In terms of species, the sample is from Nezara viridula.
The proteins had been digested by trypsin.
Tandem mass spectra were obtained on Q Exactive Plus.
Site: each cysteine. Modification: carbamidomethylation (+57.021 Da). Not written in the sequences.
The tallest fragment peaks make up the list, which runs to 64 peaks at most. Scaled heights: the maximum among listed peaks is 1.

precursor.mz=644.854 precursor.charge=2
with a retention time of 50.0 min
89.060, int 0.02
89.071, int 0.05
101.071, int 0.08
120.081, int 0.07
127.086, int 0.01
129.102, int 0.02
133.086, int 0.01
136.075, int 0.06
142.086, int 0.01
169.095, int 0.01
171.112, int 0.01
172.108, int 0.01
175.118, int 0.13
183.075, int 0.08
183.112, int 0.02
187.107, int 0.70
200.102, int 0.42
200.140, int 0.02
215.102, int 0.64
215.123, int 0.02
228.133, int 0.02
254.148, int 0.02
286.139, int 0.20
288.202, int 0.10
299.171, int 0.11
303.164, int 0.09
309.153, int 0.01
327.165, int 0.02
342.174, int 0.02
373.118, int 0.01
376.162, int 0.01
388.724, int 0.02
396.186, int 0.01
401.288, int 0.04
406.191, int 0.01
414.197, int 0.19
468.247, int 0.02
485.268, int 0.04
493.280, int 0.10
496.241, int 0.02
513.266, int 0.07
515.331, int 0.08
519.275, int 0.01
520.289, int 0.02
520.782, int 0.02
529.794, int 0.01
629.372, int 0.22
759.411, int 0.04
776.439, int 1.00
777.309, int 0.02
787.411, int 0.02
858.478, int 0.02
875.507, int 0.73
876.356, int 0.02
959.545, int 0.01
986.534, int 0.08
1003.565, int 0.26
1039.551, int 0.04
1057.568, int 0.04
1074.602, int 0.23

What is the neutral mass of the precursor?
It comes to 1287.693 Da, via (m/z − 1.00728) × 2.

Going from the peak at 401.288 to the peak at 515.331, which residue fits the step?
The distance between the peaks is 114.043, which fits the residue mass of asparagine (N), 114.043.

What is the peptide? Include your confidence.
DVAQVFNNILR
Estimated confidence: very strong, 99%

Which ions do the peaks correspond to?
101.071 = imm Q; 120.081 = imm F; 171.112 = internal VA; 172.108 = internal AQ-CO; 175.118 = y1; 187.107 = a2; 200.102 = internal AQ; 200.140 = internal QV-CO; 215.102 = b2; 228.133 = internal QV; 286.139 = b3; 288.202 = y2; 299.171 = internal VAQ; 342.174 = internal NNI; 376.162 = internal FNN; 388.724 = y6++; 396.186 = b4-H2O; 401.288 = y3; 414.197 = b4; 485.268 = a5; 496.241 = b5-NH3; 513.266 = b5; 515.331 = y4; 629.372 = y5; 759.411 = y6-NH3; 776.439 = y6; 858.478 = y7-NH3; 875.507 = y7; 986.534 = y8-NH3; 1003.565 = y8; 1057.568 = y9-NH3; 1074.602 = y9

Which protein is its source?
Protein Mo25 (NEZAVI_LOCUS226, A0A9P0DYW5), residues 104 to 114.

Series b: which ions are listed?
b2, b3, b4 and b5.